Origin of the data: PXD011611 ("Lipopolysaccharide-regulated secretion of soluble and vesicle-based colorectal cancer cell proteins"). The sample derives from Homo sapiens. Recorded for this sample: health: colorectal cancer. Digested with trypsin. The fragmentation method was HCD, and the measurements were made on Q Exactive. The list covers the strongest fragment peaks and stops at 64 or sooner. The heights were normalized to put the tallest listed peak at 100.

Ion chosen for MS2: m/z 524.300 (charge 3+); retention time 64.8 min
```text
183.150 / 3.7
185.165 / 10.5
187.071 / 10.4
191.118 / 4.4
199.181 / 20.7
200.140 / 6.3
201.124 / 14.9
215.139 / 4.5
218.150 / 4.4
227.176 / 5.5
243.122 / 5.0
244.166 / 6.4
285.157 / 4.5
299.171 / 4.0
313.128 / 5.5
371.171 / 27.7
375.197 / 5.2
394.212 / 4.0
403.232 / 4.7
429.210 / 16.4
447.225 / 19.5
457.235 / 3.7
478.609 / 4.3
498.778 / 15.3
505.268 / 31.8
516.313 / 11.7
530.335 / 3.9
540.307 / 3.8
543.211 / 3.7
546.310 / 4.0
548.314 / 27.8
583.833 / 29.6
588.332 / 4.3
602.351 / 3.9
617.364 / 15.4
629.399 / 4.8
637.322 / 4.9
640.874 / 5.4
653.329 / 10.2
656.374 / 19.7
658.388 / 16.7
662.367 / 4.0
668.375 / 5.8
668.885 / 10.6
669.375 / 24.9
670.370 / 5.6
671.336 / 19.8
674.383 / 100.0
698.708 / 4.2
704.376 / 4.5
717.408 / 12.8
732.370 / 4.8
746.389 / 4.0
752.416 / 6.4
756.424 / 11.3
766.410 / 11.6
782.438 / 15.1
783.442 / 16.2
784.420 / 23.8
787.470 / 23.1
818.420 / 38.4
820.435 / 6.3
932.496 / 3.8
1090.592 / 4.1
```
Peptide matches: {"K(+27.99)QSLGELIGTLNAAK": 0.65, "(+27.99)-KQSLGELIGTLNAAK": 0.15}
Source protein: Triosephosphate isomerase (TPI1, P60174)
Peak labels (top candidate): 218.15 (y2 +AK), 403.23 (y4 +NA), 516.31 (y5 +L), 617.36 (y6 +T), 674.38 (y7 +G), 787.47 (y8 +I), 285.16 (b2 +K(+27.99)Q), 671.34 (b6), 784.42 (b7 +L), 200.14 (y2-H2O), 201.12 (y2-NH3), 656.37 (y7-H2O), 653.33 (b6-H2O), 766.41 (b7-H2O), 668.38 (b13-H2O 2+), 704.38 (b14-NH3 2+), 756.42 (a7), 299.17 (int. LNA)